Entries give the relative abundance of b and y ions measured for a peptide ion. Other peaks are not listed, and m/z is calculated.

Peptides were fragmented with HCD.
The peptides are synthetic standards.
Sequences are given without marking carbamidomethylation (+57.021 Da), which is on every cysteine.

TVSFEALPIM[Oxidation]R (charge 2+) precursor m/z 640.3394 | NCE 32
175.1190: 10 [y1] / 201.1234: 60 [b2] /
288.1554: 20 [b3] / 322.1544: 3 [y2] /
323.1913: 1 [y5²⁺] / 423.2311: 1 [y7²⁺] /
496.7653: 1 [y8²⁺] / 532.2912: 100 [y4] /
564.2664: 3 [b5] / 635.3035: 2 [b6] /
645.3752: 32 [y5] / 716.4124: 49 [y6] /
748.3876: 1 [b7] / 845.4404: 36 [b8] /
845.4550: 36 [y7] / 992.5234: 15 [y8] /
1079.5554: 56 [y9] / 1178.6238: 1 [y10]

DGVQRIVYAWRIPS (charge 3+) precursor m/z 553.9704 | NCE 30
106.0499: 45 [y1] / 203.1026: 32 [y2] /
278.6455: 16 [b5²⁺] / 335.1876: 14 [b6²⁺] /
472.2878: 10 [y4] / 556.2838: 18 [b5] /
658.3671: 27 [y5] / 669.3679: 21 [b6] /
672.8622: 16 [b11²⁺] / 694.8935: 35 [y11²⁺] /
729.4042: 43 [y6] / 768.4363: 23 [b7] /
772.9384: 7 [y13²⁺] / 892.4676: 100 [y7]

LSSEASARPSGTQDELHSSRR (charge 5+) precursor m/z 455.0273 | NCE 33
169.0996: 5 [y4³⁺] / 175.1190: 29 [y1] /
201.1234: 12 [b2] / 252.4805: 4 [y6³⁺] /
321.6751: 8 [y5²⁺] / 378.2172: 23 [y6²⁺] /
410.2058: 8 [y10³⁺] / 442.7385: 36 [y7²⁺] /
500.2520: 37 [y8²⁺] / 564.2812: 13 [y9²⁺] /
566.2873: 11 [y15³⁺] / 595.2980: 59 [y16³⁺] /
618.9771: 100 [y17³⁺] / 661.9912: 46 [y18³⁺] /
691.0019: 10 [y19³⁺] / 735.3582: 17 [y13²⁺] /
815.3893: 5 [b16²⁺]

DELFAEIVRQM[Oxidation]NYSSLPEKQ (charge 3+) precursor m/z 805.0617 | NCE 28
147.0764: 100 [y1] / 245.0768: 65 [b2] /
275.1714: 15 [y2] / 358.1609: 41 [b3] /
501.2667: 33 [y4] / 748.8618: 16 [y12²⁺] /
798.3959: 20 [y13²⁺] / 854.9380: 12 [y14²⁺] /
919.4593: 28 [y15²⁺] / 954.9778: 54 [y16²⁺] /
1028.5121: 41 [y17²⁺] / 1085.0541: 11 [y18²⁺]

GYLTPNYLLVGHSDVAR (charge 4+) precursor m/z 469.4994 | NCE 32
175.1190: 12 [y1] / 221.0921: 5 [b2] /
246.1561: 4 [y2] / 318.5103: 2 [y9³⁺] /
334.1761: 7 [b3] / 342.6748: 55 [y6²⁺] /
345.2245: 21 [y3] / 371.1855: 88 [y7²⁺] /
420.7198: 91 [y8²⁺] / 460.2514: 16 [y4] /
477.2618: 100 [y9²⁺] / 480.9247: 5 [y13³⁺] /
533.8038: 15 [y10²⁺] / 547.2834: 70 [y5] /
615.3355: 5 [y11²⁺] / 646.3195: 7 [b6] /
672.3569: 3 [y12²⁺] / 684.3423: 17 [y6] /
741.3638: 95 [y7] / 809.3828: 3 [b7] /
840.4323: 21 [y8] / 953.5163: 7 [y9] /
1066.6003: 3 [y10]

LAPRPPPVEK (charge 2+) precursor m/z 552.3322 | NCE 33
147.1128: 54 [y1] / 185.1284: 28 [b2] /
268.1712: 23 [b5²⁺] / 276.1554: 37 [y2] /
282.1812: 1 [b3] / 316.6976: 31 [b6²⁺] /
365.2239: 16 [b7²⁺] / 375.2238: 1 [y3] /
414.7581: 2 [b8²⁺] / 438.2823: 35 [b4] /
460.2716: 100 [y8²⁺] / 472.2766: 7 [y4] /
479.2794: 2 [b9²⁺] / 495.7902: 23 [y9²⁺] /
535.3351: 5 [b5] / 569.3293: 8 [y5] /
632.3879: 1 [b6] / 666.3821: 35 [y6] /
729.4406: 1 [b7] / 822.4832: 3 [y7] /
828.5090: 61 [b8] / 919.5359: 56 [y8] /
957.5516: 54 [b9] / 990.5731: 7 [y9]

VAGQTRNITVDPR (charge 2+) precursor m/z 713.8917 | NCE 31
171.1128: 1 [b2] / 175.1190: 4 [y1] /
272.1717: 100 [y2] / 587.3148: 1 [y5] /
613.3416: 1 [b6] / 664.3575: 1 [y12²⁺] /
727.3846: 1 [b7] / 814.4418: 1 [y7] /
840.4686: 1 [b8] / 941.5163: 1 [b9] /
1040.5847: 1 [b10] / 1155.6117: 51 [b11]

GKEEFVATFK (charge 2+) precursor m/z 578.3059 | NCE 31
147.1128: 20 [y1] / 186.1237: 67 [b2] /
294.1812: 24 [y2] / 315.1663: 22 [b3] /
356.7050: 1 [y6²⁺] / 395.2289: 26 [y3] /
444.2089: 9 [b4] / 466.2660: 34 [y4] /
549.7951: 13 [y9²⁺] / 565.3344: 20 [y5] /
591.2773: 5 [b5] / 690.3457: 6 [b6] /
712.4028: 35 [y6] / 761.3828: 5 [b7] /
841.4454: 49 [y7] / 862.4305: 6 [b8] /
970.4880: 100 [y8] / 1009.4989: 3 [b9]

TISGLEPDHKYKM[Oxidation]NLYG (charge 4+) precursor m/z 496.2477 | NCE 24
215.1390: 34 [b2] / 239.1026: 11 [y2] /
359.1925: 7 [b4] / 461.2238: 9 [y11³⁺] /
466.2296: 2 [y4] / 472.2766: 5 [b5] /
541.9327: 5 [y13³⁺] / 560.9399: 8 [y14³⁺] /
585.2922: 11 [y9²⁺] / 589.9506: 100 [y15³⁺] /
627.6452: 3 [y16³⁺] / 642.8057: 3 [y10²⁺] /
691.3321: 64 [y11²⁺] / 755.8534: 17 [y12²⁺] /
812.3954: 10 [y13²⁺] / 840.9061: 8 [y14²⁺] /
884.4222: 3 [y15²⁺]

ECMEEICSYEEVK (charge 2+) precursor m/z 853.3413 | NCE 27
147.1128: 10 [y1] / 246.1812: 12 [y2] /
290.0805: 42 [b2] / 375.2238: 8 [y3] /
421.1210: 12 [b3] / 504.2664: 12 [y4] /
550.1636: 9 [b4] / 667.3297: 9 [y5] /
679.2062: 10 [b5] / 708.8047: 2 [y11²⁺] /
754.3618: 26 [y6] / 788.8200: 2 [y12²⁺] /
792.2903: 6 [b6] / 914.3924: 100 [y7] /
1027.4764: 49 [y8] / 1156.5190: 48 [y9] /
1285.5616: 40 [y10] / 1416.6022: 39 [y11]

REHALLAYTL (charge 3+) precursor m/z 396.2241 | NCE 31
132.1019: 75 [y1] / 212.1086: 16 [b3²⁺] /
233.1496: 26 [y2] / 247.6271: 56 [b4²⁺] /
304.1692: 87 [b5²⁺] / 360.7112: 56 [b6²⁺] /
396.2298: 29 [b7²⁺] / 423.2099: 34 [b3] /
494.2470: 78 [b4] / 607.3311: 100 [b5] /
720.4152: 38 [b6] / 764.4553: 17 [y7] /
791.4523: 76 [b7] / 954.5156: 12 [b8]

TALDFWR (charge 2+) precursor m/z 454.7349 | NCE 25
173.0921: 54 [b2] / 175.1190: 4 [y1] /
286.1761: 4 [b3] / 361.1983: 5 [y2] /
368.6925: 6 [y5²⁺] / 401.2031: 2 [b4] /
404.2110: 1 [y6²⁺] / 508.2667: 26 [y3] /
548.2715: 1 [b5] / 623.2936: 55 [y4] /
734.3508: 1 [b6] / 736.3777: 100 [y5] /
807.4148: 13 [y6]